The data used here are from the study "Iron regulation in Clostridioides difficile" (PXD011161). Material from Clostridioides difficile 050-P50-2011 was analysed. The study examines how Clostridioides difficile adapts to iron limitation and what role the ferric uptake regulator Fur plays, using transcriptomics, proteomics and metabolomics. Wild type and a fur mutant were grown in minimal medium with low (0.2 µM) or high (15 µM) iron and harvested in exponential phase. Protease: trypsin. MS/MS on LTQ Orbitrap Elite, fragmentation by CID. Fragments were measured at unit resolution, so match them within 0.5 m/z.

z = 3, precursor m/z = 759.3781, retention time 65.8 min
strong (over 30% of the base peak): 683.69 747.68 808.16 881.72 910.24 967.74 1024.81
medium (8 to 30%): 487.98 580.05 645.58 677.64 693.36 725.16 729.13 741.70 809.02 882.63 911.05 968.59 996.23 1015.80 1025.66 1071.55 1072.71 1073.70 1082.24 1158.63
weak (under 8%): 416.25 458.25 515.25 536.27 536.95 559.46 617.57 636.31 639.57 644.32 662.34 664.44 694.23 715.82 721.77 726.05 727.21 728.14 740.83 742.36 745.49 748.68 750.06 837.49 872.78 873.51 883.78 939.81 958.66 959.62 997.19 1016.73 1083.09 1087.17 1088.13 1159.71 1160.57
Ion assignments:
559.46,y5
837.49,y7 +YD
487.98,y8 2+ +H
1071.55,y9 +P
1158.63,y10 +S
580.05,y10 2+
636.31,y11 2+ +I
693.36,y12 2+ +N
729.13,y13 2+ +A
808.16,y15 2+ +TG
881.72,y16 2+ +F
910.24,y17 2+ +G
967.74,y18 2+ +N(+0.98)
645.58,y18 3+
996.23,y19 2+ +G
1024.81,y20 2+ +G
683.69,y20 3+
1082.24,y21 2+ +D
458.25,b5
515.25,b6 +G
662.34,b7 +F
644.32,b7-H2O
1015.80,b20 2+ or y20-H2O 2+
1072.71,y9 isotope
1159.71,y10 isotope
Sequence: LDGGN(+0.98)GFTGANISPHYDSLLVK
Match probability: 0.98
Next best: none
Modifications: deamidation on N5
Precursor error: +0.2 ppm
Explained intensity: 66%
Cleavages seen: 15 of 21
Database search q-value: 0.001
Observed mass: 2275.112 Da